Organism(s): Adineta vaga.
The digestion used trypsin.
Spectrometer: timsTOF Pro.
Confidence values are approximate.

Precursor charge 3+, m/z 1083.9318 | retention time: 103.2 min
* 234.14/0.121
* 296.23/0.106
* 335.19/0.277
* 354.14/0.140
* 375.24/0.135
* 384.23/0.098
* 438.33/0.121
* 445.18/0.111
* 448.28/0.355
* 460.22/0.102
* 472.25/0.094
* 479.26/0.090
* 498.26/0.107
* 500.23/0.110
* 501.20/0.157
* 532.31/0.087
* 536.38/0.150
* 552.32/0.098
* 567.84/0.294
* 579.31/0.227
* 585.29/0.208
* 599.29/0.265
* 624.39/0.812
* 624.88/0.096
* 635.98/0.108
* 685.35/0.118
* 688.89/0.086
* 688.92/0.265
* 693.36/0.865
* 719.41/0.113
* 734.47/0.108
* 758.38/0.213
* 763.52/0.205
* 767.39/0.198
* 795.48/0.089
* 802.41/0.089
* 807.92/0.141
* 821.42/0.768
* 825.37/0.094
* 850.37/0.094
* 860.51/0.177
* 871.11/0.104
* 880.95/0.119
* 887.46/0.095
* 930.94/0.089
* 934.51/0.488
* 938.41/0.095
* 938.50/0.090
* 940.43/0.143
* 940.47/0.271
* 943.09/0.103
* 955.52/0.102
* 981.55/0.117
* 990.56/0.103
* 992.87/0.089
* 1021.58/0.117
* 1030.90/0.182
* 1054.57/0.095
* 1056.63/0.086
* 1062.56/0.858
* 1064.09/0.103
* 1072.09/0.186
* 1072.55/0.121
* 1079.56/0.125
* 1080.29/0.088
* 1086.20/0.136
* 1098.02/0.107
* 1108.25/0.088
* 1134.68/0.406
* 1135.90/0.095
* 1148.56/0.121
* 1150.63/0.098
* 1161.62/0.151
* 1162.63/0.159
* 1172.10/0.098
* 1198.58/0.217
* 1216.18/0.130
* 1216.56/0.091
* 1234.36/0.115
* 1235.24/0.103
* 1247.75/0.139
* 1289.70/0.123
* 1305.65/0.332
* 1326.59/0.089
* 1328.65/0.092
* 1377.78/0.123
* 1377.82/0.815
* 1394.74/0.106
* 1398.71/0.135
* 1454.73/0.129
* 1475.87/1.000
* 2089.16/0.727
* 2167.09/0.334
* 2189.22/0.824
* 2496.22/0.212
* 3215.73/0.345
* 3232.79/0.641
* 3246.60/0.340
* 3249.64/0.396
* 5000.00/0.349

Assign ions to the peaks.
234.14 (y2) | 335.19 (y3) | 448.28 (y4) | 579.31 (y5) | 693.36 (y6) | 821.42 (y7) | 934.51 (y8) | 1062.56 (y9) | 1161.62 (y10) | 1289.70 (y11) | 536.38 (b5) | 763.52 (b7) | 1021.58 (b9) | 1134.68 (b10) | 1247.75 (b11) | 1475.87 (b13) | 2089.16 (b18) | 758.38 (y13-NH3^2) | 1398.71 (y24-NH3^2) | 460.22 (internal-NMLT) | 1162.63 (y10+i)

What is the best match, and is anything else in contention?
{"LPLIVVQEELIEVLEENQVQLQNMLTSK": 0.99}

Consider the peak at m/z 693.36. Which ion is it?
The identity of the m/z 693.36 peak is y6: the last 6 residues (NMLTSK), charge 1+.

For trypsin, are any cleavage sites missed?
No site was missed.

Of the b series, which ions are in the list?
b5, b7, b9, b10, b11, b13 and b18.

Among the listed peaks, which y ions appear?
y2, y3, y4, y5, y6, y7, y8, y9, y10 and y11.